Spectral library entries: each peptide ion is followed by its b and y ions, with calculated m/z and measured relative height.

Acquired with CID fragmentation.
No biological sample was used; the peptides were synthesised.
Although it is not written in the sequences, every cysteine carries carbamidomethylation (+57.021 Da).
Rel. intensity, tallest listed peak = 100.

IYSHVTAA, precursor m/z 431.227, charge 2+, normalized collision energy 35
161.092;20 y2
249.637;57 y5^2
251.126;2 b4^2
262.140;6 y3
277.155;32 b2
293.153;7 y6^2
300.661;1 b5^2
351.184;9 b6^2
361.208;9 y4
364.187;23 b3
374.685;3 y7^2
386.703;52 b7^2
498.267;3 y5
501.246;7 b4
585.299;100 y6
600.314;16 b5
701.362;40 b6
748.362;28 y7
772.399;37 b7

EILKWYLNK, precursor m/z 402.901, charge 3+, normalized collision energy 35
147.113;2 y1
187.624;6 y3^2
242.660;7 b4^2
243.134;2 b2
261.156;14 y2
374.240;98 y3
426.242;71 y6^2
482.784;100 y7^2
530.795;2 b8^2
537.303;24 y4
539.326;5 y8^2
723.382;7 y5

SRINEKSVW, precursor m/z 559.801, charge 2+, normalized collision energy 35
205.097;42 y1
244.140;8 b2
300.659;6 b5^2
304.166;30 y2
357.224;8 b3
364.706;17 b6^2
381.693;2 y6^2
391.198;9 y3
408.222;25 b7^2
438.235;6 y7^2
457.756;100 b8^2
471.267;17 b4
516.285;9 y8^2
519.293;17 y4
600.310;36 b5
648.335;13 y5
728.405;70 b6
762.378;2 y6
815.437;30 b7
875.462;6 y7
914.505;32 b8

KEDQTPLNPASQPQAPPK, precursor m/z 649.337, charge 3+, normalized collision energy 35
244.166;2 y2
319.187;5 y6^2
341.218;30 y3
383.216;1 y7^2
412.255;4 y4
426.732;4 y8^2
463.733;8 b8^2
510.777;48 y10^2
512.259;10 b9^2
540.314;5 y5
547.777;24 b10^2
567.799;8 y11^2
591.293;10 b11^2
602.278;14 b5
624.341;2 y12^2
637.367;100 y6
655.323;1 b12^2
672.867;11 y13^2
723.391;3 y14^2
765.425;9 y7
767.878;4 b14^2
803.397;57 b15^2
812.415;10 b7
852.457;43 y8
909.455;4 y17^2
923.495;2 y9
926.458;36 b8
1020.547;10 y10
1094.548;4 b10
1181.580;1 b11
1309.638;2 b12

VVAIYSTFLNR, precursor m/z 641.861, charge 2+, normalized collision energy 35
199.144;10 b2
270.181;22 b3
289.162;11 y2
383.265;22 b4
402.246;14 y3
450.732;2 y7^2
507.274;2 y8^2
542.793;9 y9^2
546.329;21 b5
549.314;20 y4
592.327;2 y10^2
650.362;18 y5
734.408;4 b7
737.394;51 y6
881.477;7 b8
900.457;100 y7
994.561;10 b9
1013.541;19 y8
1084.579;44 y9
1108.604;3 b10

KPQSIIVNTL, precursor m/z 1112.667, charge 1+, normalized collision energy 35
354.214;2 b3
441.246;3 b4
554.330;29 b5
559.345;2 y5
667.414;63 b6
759.461;4 y7
766.482;100 b7
880.525;49 b8
887.520;14 y8
981.573;98 b9
984.572;24 y9